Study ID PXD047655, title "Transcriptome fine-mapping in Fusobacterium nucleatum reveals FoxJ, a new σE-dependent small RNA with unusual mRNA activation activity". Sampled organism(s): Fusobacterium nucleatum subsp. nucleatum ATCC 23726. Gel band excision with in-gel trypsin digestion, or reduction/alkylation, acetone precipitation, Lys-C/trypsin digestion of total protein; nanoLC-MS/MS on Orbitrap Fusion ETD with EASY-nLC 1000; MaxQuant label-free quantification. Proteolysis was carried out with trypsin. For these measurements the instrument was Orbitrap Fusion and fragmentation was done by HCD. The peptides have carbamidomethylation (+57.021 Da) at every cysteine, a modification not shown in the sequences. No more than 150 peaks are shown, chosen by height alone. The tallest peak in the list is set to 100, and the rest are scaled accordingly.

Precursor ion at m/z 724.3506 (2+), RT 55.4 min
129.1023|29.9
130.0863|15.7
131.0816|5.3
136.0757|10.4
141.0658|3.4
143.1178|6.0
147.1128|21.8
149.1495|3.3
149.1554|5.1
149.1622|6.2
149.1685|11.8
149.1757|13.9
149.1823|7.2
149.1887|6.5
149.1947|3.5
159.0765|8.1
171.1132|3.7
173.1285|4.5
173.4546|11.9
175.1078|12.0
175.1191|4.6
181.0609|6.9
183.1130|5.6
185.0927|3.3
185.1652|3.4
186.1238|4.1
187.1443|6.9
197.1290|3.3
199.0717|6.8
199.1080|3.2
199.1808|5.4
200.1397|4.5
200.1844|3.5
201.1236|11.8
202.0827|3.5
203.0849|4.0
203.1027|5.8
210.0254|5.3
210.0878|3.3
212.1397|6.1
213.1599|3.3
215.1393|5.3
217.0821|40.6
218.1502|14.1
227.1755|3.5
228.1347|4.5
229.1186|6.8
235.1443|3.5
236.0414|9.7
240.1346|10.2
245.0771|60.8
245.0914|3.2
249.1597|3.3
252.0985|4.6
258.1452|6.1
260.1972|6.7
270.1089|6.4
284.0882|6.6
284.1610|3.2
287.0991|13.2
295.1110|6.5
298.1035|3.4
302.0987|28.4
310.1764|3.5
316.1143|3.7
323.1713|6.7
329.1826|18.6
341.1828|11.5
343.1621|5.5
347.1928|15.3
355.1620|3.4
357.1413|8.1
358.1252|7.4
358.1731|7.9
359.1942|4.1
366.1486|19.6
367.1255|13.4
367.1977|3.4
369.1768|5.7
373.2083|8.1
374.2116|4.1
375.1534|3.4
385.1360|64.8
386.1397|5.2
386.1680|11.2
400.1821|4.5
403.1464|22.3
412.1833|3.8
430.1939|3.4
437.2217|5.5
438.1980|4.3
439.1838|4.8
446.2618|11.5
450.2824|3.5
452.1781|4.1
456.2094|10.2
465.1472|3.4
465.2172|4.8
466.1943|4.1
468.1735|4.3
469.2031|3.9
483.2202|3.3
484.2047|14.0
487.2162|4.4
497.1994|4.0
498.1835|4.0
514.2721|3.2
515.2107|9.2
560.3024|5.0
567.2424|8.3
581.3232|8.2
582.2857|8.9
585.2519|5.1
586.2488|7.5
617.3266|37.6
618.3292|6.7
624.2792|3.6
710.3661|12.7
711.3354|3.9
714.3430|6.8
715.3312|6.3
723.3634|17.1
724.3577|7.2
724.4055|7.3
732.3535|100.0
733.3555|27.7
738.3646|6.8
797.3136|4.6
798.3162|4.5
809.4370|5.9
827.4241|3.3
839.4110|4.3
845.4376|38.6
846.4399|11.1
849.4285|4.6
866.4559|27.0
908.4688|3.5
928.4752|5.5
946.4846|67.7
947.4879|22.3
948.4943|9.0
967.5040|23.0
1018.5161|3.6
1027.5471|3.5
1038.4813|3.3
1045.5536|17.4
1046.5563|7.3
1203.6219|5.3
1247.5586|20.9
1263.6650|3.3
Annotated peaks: [(129.1023, "y1-H2O"), (130.0863, "y1-NH3"), (131.0816, "internal-GT-CO"), (141.0658, "internal-GT-H2O"), (147.1128, "y1"), (159.0765, "internal-GT"), (187.1443, "internal-TI-CO"), (197.1290, "internal-TI-H2O"), (200.1397, "y2-H2O"), (201.1236, "y2-NH3"), (215.1393, "internal-TI"), (217.0821, "a2"), (218.1502, "y2"), (229.1186, "internal-IN[+0.9840]"), (240.1346, "internal-GTV-H2O"), (245.0771, "b2"), (258.1452, "internal-GTV"), (284.0882, "b3-H2O"), (287.0991, "internal-N[+0.9840]GN"), (302.0987, "b3"), (329.1826, "y3-H2O"), (343.1621, "internal-NVE"), (347.1928, "y3"), (359.1942, "internal-GTVT"), (375.1534, "a4"), (385.1360, "b4-H2O"), (386.1397, "b4-H2O 13C"), (386.1680, "internal-N[+0.9840]GNV"), (400.1821, "internal-IN[+0.9840]GN"), (403.1464, "b4"), (446.2618, "y4"), (484.2047, "b5-H2O"), (514.2721, "y10-H2O++"), (560.3024, "y5"), (585.2519, "b6-H2O"), (617.3266, "y6"), (618.3292, "y6 13C"), (714.3430, "y7-H2O"), (732.3535, "y7"), (733.3555, "y7 13C"), (827.4241, "y8-H2O"), (845.4376, "y8"), (846.4399, "y8 13C"), (928.4752, "y9-H2O"), (946.4846, "y9"), (947.4879, "y9 13C"), (948.4943, "y9 13C2"), (1027.5471, "y10-H2O"), (1045.5536, "y10"), (1046.5563, "y10 13C"), (1203.6219, "y12")]
Rank 1: DEGTVTIN[+0.9840]GNVEAK (99%)
Modifications: deamidation on N8
Monoisotopic mass: 1446.6838 Da
Cleavages seen: 12 of 13
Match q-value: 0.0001
From protein: Autotransporter domain-containing protein (HMPREF0397_1414, D5RDX9)
Organism: Fusobacterium nucleatum
Measured neutral mass: 1446.687 Da